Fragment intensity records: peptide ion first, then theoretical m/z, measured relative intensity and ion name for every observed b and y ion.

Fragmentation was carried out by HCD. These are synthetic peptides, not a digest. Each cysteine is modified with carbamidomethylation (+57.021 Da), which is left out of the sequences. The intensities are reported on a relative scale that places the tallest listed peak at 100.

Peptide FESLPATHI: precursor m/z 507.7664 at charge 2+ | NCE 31
132.102 [2] y1
269.161 [41] y2
269.653 [9] y5++
277.118 [49] b2
364.150 [26] b3
370.208 [21] y3
441.246 [6] y4
538.298 [100] y5
651.382 [9] y6
738.414 [42] y7
867.457 [8] y8

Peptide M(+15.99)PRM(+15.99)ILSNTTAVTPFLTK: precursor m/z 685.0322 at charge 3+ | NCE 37
147.113 [23] y1
248.160 [25] y2
274.620 [18] b4++
331.162 [17] b5++
361.245 [28] y3
387.704 [11] b6++
431.220 [13] b7++
508.313 [11] y4
538.765 [5] b9++
548.232 [19] b4
605.366 [100] y5
661.316 [47] b5
706.413 [42] y6
774.400 [47] b6
805.482 [31] y7
861.432 [26] b7
876.519 [29] y8
975.475 [14] b8
977.567 [15] y9
1078.614 [5] y10

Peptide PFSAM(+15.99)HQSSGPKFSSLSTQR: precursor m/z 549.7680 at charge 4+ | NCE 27
175.119 [3] y1
245.128 [6] b2
246.132 [3] y4++
344.150 [5] b6++
404.225 [3] y3
408.179 [9] b7++
424.533 [3] b12+++
451.695 [4] b8++
473.556 [8] b13+++
491.257 [23] y4
502.566 [3] b14+++
549.613 [100] y15+++
604.341 [23] y5
622.304 [6] y17+++
636.296 [7] b12++
647.841 [5] y12++
651.315 [37] y18+++
691.357 [29] y13++
691.373 [29] y6
700.337 [51] y19+++
753.346 [14] b14++
755.386 [7] y14++
778.405 [12] y7
925.474 [5] y8

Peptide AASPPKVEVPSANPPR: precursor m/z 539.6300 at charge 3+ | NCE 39
143.081 [23] b2
175.119 [72] y1
230.114 [16] b3
272.172 [19] y2
369.224 [50] y3
369.698 [33] y7++
483.267 [36] y4
554.305 [36] y5
641.337 [76] y6
651.382 [9] b7
694.388 [10] y13++
738.389 [100] y7
780.425 [27] b8
837.458 [7] y8
879.493 [11] b9
966.500 [16] y9
1065.569 [9] y10

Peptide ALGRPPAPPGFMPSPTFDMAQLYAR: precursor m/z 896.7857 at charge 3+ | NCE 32
175.119 [19] y1
185.128 [10] b2
242.150 [3] b3
246.156 [13] y2
332.200 [4] b7++
380.727 [8] b8++
398.251 [16] b4
409.219 [20] y3
429.253 [4] b9++
457.764 [15] b10++
522.303 [19] y4
531.298 [52] b11++
596.818 [24] b12++
650.362 [20] y5
656.821 [53] y11++
663.394 [69] b7
700.337 [9] y12++
721.399 [30] y6
748.864 [20] y13++
760.446 [7] b8
852.440 [47] y7
861.445 [4] b17++
914.521 [30] b10
967.467 [45] y8
1013.482 [18] y18++
1061.589 [64] b11
1114.535 [43] y9
1146.053 [6] y21++
1192.630 [89] b12
1215.583 [21] y10
1252.614 [6] y23++
1312.635 [73] y11
1376.714 [17] b14
1399.667 [29] y12
1496.720 [100] y13

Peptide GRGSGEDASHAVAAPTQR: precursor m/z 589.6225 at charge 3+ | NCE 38
175.119 [30] y1
477.705 [56] b10++
501.278 [27] y4
513.223 [25] b11++
572.315 [25] y5
643.352 [81] y6
659.274 [52] b7
730.311 [25] b8
742.421 [94] y7
813.458 [93] y8
817.344 [100] b9

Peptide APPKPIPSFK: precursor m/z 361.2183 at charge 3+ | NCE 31
147.113 [37] y1
169.097 [43] b2
239.637 [20] y4++
246.152 [68] b5++
294.181 [31] y2
302.694 [7] b6++
381.213 [25] y3
394.245 [10] b4
408.753 [5] y7++
478.266 [100] y4
604.382 [5] b6
688.403 [30] y6
816.498 [5] y7

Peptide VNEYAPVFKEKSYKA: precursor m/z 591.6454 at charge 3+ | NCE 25
214.119 [37] b2
218.150 [5] y2
343.161 [13] b3
598.837 [40] y10++
634.356 [57] y11++
715.888 [70] y12++
780.409 [100] y13++
837.430 [62] y14++
1196.667 [6] y10

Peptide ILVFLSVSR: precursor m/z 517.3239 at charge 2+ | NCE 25
175.119 [4] y1
227.175 [68] b2
262.151 [2] y2
326.244 [20] b3
361.219 [4] y3
404.240 [8] y7++
448.251 [26] y4
473.312 [5] b4
561.336 [31] y5
708.404 [70] y6
807.472 [100] y7
920.556 [11] y8

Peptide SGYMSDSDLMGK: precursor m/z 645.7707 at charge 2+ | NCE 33
145.061 [7] b2
147.113 [8] y1
204.134 [31] y2
308.124 [79] b3
335.175 [34] y3
439.165 [3] b4
448.259 [17] y4
492.212 [2] y9++
526.197 [2] b5
563.286 [6] y5
573.744 [1] y10++
641.224 [1] b6
650.318 [20] y6
765.345 [21] y7
852.377 [100] y8
956.367 [1] b9
983.417 [56] y9
1146.481 [4] y10
1203.502 [1] y11

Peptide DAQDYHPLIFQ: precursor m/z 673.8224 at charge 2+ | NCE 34
147.076 [100] y1
187.071 [15] b2
294.145 [78] y2
315.130 [6] b3
407.229 [2] y3
414.170 [1] b7++
430.157 [11] b4
470.712 [1] b8++
593.220 [7] b5
617.366 [12] y5
730.279 [39] b6
827.332 [8] b7
917.488 [2] y7
940.416 [28] b8
1032.515 [5] y8
1053.500 [27] b9
1160.573 [1] y9
1200.568 [7] b10

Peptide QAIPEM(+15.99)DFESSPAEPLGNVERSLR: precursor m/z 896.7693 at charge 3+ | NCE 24
175.119 [13] y1
200.103 [8] b2
266.172 [5] y4++
313.187 [39] b3
465.759 [8] y8++
539.282 [6] b5
570.828 [100] y10++
635.349 [13] y11++
686.318 [8] b6
719.394 [63] y13++
762.910 [47] y14++
801.345 [8] b7
806.426 [92] y15++
870.947 [75] y16++
944.482 [77] y17++
1001.995 [81] y18++
1075.513 [57] y19++
1140.034 [23] y20++
1188.560 [91] y21++